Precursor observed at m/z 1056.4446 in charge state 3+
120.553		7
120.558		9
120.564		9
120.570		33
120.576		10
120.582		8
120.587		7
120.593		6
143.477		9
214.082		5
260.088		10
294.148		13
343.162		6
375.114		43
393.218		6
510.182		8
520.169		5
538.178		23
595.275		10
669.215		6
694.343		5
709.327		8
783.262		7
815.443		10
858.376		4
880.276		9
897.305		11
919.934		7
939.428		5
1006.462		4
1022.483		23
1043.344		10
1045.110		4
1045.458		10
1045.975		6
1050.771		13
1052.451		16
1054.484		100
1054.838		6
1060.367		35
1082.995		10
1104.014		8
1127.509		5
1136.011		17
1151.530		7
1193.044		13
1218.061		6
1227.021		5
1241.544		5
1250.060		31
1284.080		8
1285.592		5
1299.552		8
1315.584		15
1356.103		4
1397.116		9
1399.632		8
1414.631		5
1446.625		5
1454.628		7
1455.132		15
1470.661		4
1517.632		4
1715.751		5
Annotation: 294.148 -> y2, 393.218 -> y3, 595.275 -> y5, 694.343 -> y6, 1052.451 -> y9, 1151.530 -> y10, 1399.632 -> y12, 919.934 -> y16++, 1054.484 -> y19++, 1136.011 -> y20++, 1193.044 -> y21++, 1250.060 -> y22++, 1315.584 -> y23++, 1397.116 -> y24++, 1454.628 -> y25++, 260.088 -> b2, 375.114 -> b3, 538.178 -> b4, 669.215 -> b5, 783.262 -> b6, 897.305 -> b7, 1060.367 -> b8, 1022.483 -> y19-CH4SO++, 1045.975 -> y19-NH3++, 1104.014 -> y20-CH4SO++, 1127.509 -> y20-NH3++, 1218.061 -> y22-CH4SO++, 1241.544 -> y22-NH3++, 520.169 -> b4-H2O, 880.276 -> b7-NH3, 1043.344 -> b8-NH3, 510.182 -> a4, 1050.771 -> p-NH3+++, 1455.132 -> y25++ isotope
Top hit: [+57.0215]-SDDYMNNYPGDRPADFTVNDEVSDVM[+15.9949]K - 40%; SD[+57.0215]DYMNNYPGDRPADFTVNDEVSDVM[+15.9949]K - 30%
Positional isomers that this scan does not fully resolve.
Measured neutral mass: 3166.312 Da

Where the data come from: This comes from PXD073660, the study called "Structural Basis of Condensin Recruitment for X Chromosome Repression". Organism: Caenorhabditis elegans. Digested with trypsin. Instrument for these spectra: Orbitrap Ascend.